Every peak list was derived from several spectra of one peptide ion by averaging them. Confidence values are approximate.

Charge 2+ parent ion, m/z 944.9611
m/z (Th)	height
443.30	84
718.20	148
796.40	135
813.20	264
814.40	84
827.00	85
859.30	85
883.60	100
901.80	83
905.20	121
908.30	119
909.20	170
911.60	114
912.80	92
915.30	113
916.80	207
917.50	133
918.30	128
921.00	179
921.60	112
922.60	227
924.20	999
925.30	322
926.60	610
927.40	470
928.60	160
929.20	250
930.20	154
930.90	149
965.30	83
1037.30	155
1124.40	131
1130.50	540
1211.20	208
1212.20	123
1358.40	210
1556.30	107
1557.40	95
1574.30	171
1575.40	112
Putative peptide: SLSNEFSSLPFSFMPAK
Confidence: firm
Mods: none; Share of listed intensity explained: 33%; Bonds covered: 7 of 16; Species: Schizosaccharomyces pombe; Order taken from the database: S1-E5, F11-M14, P15-K17
Assigned peaks:
mz,ion
827.00,y7
924.20,y8
1037.30,y9
1124.40,y10
1211.20,y11
1358.40,y12
965.30,b9
1574.30,b14
925.30,y8 13C
1212.20,y11 13C
1575.40,b14 13C

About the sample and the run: This one is from Schizosaccharomyces pombe. The peptide ions were fragmented by CID. Fragment tolerance: 0.5 m/z.